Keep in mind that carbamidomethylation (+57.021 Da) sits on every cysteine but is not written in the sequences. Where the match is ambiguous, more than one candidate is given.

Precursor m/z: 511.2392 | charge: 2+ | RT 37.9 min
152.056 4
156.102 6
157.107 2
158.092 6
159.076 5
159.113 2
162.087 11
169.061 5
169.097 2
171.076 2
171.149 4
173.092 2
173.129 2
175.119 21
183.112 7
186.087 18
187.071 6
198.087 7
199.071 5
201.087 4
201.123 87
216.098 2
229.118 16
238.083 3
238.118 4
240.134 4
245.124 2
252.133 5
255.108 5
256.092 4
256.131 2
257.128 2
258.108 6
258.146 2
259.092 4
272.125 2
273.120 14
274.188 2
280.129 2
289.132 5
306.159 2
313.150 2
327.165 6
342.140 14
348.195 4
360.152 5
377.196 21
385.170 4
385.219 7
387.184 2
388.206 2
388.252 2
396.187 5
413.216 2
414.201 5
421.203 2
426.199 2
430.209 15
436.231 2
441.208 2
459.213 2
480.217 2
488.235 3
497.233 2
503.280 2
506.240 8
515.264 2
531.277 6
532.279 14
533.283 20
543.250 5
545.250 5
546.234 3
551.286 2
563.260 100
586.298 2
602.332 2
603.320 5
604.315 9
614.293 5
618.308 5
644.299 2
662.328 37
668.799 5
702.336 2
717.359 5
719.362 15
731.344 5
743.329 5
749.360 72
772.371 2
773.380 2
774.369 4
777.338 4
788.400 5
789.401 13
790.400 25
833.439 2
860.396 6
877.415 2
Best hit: SGQSVGEAMR 99%
Modifications: none | Chemical formula: C39H68N14O16S | Bonds covered: 8 of 9 | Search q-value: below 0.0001 | Organism: Ruegeria pomeroyi | Observed mass: 1020.464 Da
Ions assigned:
y1-H2O	157.11
y1-NH3	158.09
GE-CO internal	159.08
GE-H2O internal	169.06
EA-CO internal	173.09
y1	175.12
GQ internal	186.09
GE internal	187.07
QS-H2O internal	198.09
EA internal	201.09
QS internal	216.10
a3	245.12
b3-H2O	255.11
b3-NH3	256.09
GEA internal	258.11
b3	273.12
y2-NH3	289.13
y2	306.16
b4-H2O	342.14
b4	360.15
y3	377.20
y8-H2O^2	430.21
b5-H2O	441.21
y4	506.24
y5-H2O	545.25
y5-NH3	546.23
y5	563.26
y6	662.33
y7-H2O	731.34
y7	749.36
y8-NH3	860.40
y8	877.42

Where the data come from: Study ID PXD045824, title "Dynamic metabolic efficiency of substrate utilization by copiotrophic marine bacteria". Species in the dataset: Alteromonas macleodii and Ruegeria pomeroyi DSS-3. Sample details: strain: DSS-3; material: cells; medium: acetate. Protease used: trypsin. The measurements were made on Orbitrap Fusion.